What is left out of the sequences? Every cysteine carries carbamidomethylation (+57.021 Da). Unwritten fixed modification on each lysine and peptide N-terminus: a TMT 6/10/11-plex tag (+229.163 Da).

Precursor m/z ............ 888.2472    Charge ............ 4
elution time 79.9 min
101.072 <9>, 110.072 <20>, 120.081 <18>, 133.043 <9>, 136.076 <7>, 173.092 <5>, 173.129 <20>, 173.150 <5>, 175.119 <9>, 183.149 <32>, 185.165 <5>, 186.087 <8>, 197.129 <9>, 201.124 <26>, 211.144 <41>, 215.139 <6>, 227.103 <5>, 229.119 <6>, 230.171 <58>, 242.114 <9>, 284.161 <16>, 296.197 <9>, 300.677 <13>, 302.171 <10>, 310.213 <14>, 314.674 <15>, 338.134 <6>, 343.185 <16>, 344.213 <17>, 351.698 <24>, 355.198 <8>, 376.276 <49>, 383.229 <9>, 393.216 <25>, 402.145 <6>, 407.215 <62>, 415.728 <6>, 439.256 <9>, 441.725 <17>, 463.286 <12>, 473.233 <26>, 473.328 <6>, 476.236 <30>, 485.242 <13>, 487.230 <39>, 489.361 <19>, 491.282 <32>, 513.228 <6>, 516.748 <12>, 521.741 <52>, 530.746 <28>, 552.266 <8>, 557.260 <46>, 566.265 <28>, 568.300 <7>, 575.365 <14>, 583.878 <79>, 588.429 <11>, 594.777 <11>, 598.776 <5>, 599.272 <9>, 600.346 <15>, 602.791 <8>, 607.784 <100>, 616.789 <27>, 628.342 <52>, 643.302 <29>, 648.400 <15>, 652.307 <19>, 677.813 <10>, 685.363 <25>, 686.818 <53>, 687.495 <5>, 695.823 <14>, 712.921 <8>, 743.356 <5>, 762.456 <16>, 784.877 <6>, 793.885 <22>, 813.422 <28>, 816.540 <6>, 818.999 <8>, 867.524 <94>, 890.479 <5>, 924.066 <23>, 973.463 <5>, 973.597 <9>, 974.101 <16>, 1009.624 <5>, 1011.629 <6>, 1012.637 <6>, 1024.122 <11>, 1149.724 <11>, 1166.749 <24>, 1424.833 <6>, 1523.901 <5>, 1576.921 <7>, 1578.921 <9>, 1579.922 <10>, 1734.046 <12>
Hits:
#1 NFHGQCSATASLTVLPLVEEPPREVVLK, 0.99
Molecular formula: C153[13C]8H263N39[15N]2O46S
Source protein: Titin (Ttn, A2ASS6)
Position in protein: 34999-35026
Organism: Mus musculus
Precursor neutral mass: 3548.960 Da
Order taken from the database: P21-R23
Marked peaks: 101.072 (immonium Q); 110.072 (immonium H); 120.081 (immonium F); 133.043 (immonium C(cam)); 173.092 (internal AT); 173.129 (internal SL-CO); 183.149 (internal LP-CO); 186.087 (internal GQ); 197.129 (internal LT-H2O); 201.124 (internal SL); 211.144 (internal LP); 215.139 (internal LT); 227.103 (internal EP); 229.119 (internal VE); 230.171 (tag ion); 284.161 (internal SLT-H2O); 302.171 (internal SLT); 310.213 (internal VLP); 314.674 (b3²⁺); 343.185 (b4²⁺); 344.213 (b1); 376.276 (y1); 407.215 (b5²⁺); 439.256 (internal PLVE); 463.286 (a2); 487.230 (b6²⁺); 489.361 (y2); 491.282 (b2); 521.741 (b7-H2O²⁺); 530.746 (b7²⁺); 557.260 (b8-H2O²⁺); 566.265 (b8²⁺); 568.300 (internal PLVEE); 575.365 (y8-NH3²⁺); 583.878 (y8²⁺); 588.429 (y3); 600.346 (a3); 607.784 (b9-H2O²⁺); 616.789 (b9²⁺); 628.342 (b3); 643.302 (b10-H2O²⁺); 648.400 (y9²⁺); 652.307 (b10²⁺); 685.363 (b4); 686.818 (b11-H2O²⁺); 687.495 (y4); 695.823 (b11²⁺); 712.921 (y10²⁺); 743.356 (b12-H2O²⁺); 762.456 (y11²⁺); 793.885 (b13-H2O²⁺); 813.422 (b5); 816.540 (y5); 818.999 (y12²⁺); 867.524 (y13²⁺); 924.066 (y14²⁺); 973.597 (y15²⁺); 974.101 (y15²⁺ M+1); 1024.122 (y16²⁺); 1149.724 (y8-NH3); 1166.749 (y8); 1424.833 (y10); 1523.901 (y11); 1734.046 (y13)

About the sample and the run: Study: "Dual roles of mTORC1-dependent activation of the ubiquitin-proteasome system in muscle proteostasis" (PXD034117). The sample was obtained from Mus musculus. Conditions of this sample: material: skeletal muscle. The protease used was trypsin. Instrument: Q Exactive HF.